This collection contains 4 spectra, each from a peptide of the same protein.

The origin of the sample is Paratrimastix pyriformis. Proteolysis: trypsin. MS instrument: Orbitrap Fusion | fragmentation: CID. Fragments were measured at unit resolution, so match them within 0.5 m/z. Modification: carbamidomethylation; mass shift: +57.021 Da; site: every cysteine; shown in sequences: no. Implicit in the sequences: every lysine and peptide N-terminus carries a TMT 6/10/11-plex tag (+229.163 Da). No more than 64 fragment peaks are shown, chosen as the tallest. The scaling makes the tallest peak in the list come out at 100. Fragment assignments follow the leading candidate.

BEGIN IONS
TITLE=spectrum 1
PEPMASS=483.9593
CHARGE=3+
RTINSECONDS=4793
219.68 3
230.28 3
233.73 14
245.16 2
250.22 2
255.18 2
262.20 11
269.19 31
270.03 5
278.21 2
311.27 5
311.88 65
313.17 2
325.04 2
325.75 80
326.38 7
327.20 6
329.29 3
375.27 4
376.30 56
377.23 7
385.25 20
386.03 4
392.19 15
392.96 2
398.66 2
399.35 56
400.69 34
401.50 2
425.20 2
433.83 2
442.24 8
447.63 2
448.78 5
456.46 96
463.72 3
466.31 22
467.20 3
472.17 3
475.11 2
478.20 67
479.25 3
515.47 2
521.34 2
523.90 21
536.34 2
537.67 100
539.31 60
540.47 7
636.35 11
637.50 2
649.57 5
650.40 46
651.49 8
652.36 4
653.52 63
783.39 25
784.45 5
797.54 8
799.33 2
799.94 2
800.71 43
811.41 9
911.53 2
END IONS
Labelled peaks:
  376.30 y1
  539.31 y2
  653.52 y3
  800.71 y4
  400.69 y4^2+
  329.29 b1
  466.31 b2
  233.73 b2^2+
  269.19 b3^2+
  650.40 b4
  325.75 b4^2+
  797.54 b5
  399.35 b5^2+
  911.53 b6
  456.46 b6^2+
  537.67 b7^2+
  521.34 y2-H2O
  636.35 y3-NH3
  783.39 y4-NH3
  478.20 precursor-H2O^3+
  377.23 y1 isotope
  467.20 b2 isotope
  540.47 y2 isotope
  637.50 y3-NH3 isotope
  651.49 b4 isotope
  784.45 y4-NH3 isotope
Ranked matches:
1) VHAIFNYK (prob. 0.99)

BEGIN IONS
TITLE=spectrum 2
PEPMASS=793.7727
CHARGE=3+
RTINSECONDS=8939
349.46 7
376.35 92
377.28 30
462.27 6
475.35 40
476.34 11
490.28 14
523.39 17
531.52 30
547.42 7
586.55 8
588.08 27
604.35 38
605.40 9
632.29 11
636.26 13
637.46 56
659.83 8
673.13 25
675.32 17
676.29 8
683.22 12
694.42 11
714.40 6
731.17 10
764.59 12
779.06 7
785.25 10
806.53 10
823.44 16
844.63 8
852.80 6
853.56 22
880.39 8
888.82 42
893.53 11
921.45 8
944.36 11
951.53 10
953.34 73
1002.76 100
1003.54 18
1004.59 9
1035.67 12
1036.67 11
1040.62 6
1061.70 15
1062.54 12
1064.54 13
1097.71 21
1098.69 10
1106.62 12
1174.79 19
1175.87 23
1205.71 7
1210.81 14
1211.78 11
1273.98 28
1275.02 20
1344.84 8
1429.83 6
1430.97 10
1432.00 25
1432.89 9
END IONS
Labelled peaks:
  376.35 y1
  475.35 y2
  604.35 y3
  675.32 y4
  806.53 y5
  921.45 y6
  1035.67 y7
  1106.62 y8
  1205.71 y9
  659.83 y10^2+
  1432.00 y11
  1061.70 b8
  531.52 b8^2+
  1174.79 b9
  588.08 b9^2+
  1273.98 b10
  637.46 b10^2+
  1344.84 b11
  673.13 b11^2+
  888.82 b15^2+
  953.34 b16^2+
  1002.76 b17^2+
  586.55 y3-H2O
  944.36 b16-H2O^2+
  377.28 y1 isotope
  476.34 y2 isotope
  605.40 y3 isotope
  676.29 y4 isotope
  1062.54 b8 isotope
  1275.02 b10 isotope
  1432.89 y11 isotope
Ranked matches:
1) AGTIFDNIIVANDMAEVK (prob. 0.99)

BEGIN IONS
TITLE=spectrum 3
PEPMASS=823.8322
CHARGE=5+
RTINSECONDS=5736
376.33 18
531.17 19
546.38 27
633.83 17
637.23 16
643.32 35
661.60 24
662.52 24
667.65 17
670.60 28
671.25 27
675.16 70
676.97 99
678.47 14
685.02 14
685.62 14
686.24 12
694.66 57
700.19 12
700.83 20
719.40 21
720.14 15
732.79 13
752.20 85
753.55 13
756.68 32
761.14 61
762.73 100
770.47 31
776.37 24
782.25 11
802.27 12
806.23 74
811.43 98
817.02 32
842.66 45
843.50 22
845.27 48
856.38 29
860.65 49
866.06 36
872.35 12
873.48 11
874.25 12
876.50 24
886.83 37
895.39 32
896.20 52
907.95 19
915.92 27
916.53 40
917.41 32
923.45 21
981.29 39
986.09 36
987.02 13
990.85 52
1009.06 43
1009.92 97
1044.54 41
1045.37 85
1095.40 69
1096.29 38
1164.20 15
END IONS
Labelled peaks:
  376.33 y1
  546.38 y3
  876.50 y6
  761.14 y10^2+
  842.66 y11^2+
  1009.06 y14^2+
  1044.54 y15^2+
  1095.40 y16^2+
  776.37 y17^3+
  752.20 b10^2+
  845.27 b11^2+
  895.39 b12^2+
  676.97 b14^3+
  762.73 b17^3+
  923.45 b21^3+
Ranked matches:
1) SSLKGEQQGEWTHTAGEFYGDKDAQMGIK (prob. 0.99)

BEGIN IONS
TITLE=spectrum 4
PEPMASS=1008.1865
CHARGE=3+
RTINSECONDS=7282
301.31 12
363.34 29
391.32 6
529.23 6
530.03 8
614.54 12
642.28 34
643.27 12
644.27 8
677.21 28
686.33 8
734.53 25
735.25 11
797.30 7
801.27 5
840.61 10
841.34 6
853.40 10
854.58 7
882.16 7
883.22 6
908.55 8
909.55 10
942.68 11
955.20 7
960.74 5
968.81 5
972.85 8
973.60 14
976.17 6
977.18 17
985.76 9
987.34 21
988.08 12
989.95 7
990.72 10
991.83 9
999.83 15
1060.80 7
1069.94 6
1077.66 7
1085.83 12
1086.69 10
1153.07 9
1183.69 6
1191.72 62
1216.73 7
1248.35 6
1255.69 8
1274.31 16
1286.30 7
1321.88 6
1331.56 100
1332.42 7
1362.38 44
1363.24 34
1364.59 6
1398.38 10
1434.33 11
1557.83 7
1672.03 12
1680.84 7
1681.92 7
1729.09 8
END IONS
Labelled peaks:
  363.34 y3
  677.21 y9^2+
  734.53 y10^2+
  840.61 y12^2+
  972.85 y14^2+
  1085.83 y16^2+
  301.31 b1
  529.23 b3
  642.28 b4
  853.40 b6
  1153.07 b16^2+
  1321.88 b19-H2O^2+
  643.27 b4 isotope
  854.58 b6 isotope
Ranked matches:
1) APMIPNPEYTPDDKLYLQDGMR (prob. 0.99)

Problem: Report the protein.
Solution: Calnexin 1 (PAPYR_8154, A0ABQ8UFE8).

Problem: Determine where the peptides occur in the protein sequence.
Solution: SSLKGEQQGEWTHTAGEFYGDKDAQMGIK (77-105), VHAIFNYK (183-190), APMIPNPEYTPDDKLYLQDGMR (330-351), AGTIFDNIIVANDMAEVK (362-379).

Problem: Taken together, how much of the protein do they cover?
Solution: The peptides cover 77 of the 877 residues, i.e. 9%.